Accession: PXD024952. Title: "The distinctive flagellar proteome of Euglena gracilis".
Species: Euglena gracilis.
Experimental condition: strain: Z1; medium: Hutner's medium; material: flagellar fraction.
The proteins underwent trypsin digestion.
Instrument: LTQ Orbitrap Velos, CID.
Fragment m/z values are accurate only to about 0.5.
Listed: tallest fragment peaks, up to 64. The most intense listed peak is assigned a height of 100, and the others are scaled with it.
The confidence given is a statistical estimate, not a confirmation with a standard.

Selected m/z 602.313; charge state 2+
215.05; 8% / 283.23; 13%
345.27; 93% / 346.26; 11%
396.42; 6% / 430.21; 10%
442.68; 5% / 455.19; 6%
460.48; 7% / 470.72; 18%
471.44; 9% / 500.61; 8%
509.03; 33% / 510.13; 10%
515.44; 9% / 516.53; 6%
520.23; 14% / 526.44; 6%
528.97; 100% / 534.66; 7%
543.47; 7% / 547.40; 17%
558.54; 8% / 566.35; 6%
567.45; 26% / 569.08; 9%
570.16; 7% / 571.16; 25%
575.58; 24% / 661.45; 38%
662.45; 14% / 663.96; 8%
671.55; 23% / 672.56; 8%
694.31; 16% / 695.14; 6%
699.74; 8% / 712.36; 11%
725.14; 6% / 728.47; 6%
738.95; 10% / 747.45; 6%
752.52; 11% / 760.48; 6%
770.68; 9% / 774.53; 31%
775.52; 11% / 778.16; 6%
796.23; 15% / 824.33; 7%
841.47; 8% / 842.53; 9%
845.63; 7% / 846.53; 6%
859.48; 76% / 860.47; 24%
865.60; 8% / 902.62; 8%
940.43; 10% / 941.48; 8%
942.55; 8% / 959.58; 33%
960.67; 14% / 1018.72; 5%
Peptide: no peptide assigned